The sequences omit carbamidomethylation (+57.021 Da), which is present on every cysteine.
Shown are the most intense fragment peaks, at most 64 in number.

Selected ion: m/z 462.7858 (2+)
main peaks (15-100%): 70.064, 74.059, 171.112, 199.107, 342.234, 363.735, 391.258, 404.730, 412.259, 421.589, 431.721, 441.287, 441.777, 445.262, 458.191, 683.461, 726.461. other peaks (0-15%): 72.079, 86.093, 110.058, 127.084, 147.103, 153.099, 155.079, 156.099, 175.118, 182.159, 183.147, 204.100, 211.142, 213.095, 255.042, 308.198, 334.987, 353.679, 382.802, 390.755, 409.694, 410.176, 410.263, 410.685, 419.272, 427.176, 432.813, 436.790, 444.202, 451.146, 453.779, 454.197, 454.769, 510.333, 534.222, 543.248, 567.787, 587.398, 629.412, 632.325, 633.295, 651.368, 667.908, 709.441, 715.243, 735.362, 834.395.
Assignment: TPPLAK[Carbamyl]VR - 85%
Calculated mass: 923.5553 Da
Error: +1.9 ppm
Cleavages seen: 4 of 7
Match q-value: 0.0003
Source protein: Transcriptional regulator (HFX_2853, I3R8G3)
Organism: Haloferax mediterranei
Measured neutral mass: 923.557 Da
Fragment annotation: 70.06 [imm(P)]; 72.08 [imm(V)]; 74.06 [a1]; 171.11 [a2]; 175.12 [y1]; 183.15 [PL-28 internal]; 199.11 [b2]; 211.14 [PL internal]; 308.20 [PPL internal]; 363.74 [y6^2+]; 412.26 [y7^2+]; 453.78 [precursor-18^2+]; 629.41 [y5]; 709.44 [y6-17]; 726.46 [y6]

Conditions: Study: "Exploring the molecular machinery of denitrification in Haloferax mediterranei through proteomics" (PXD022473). Sample organism: Haloferax mediterranei ATCC 33500. Experimental condition: strain: R-4 (ATCC 33500); material: membrane fraction (detergent micelles); genotype: wild type; treatment: anaerobic with 50 mM nitrate (denitrifying); time: 6 days anaerobic incubation; medium: 20% salt water with 0.5% yeast extract; extract: Triton X-100 solubilised membrane proteins; method: reversed-phase peptide LC, positive ESI QTOF, Auto MS/MS. Protein cleavage by trypsin. Ion dissociation was performed by CID.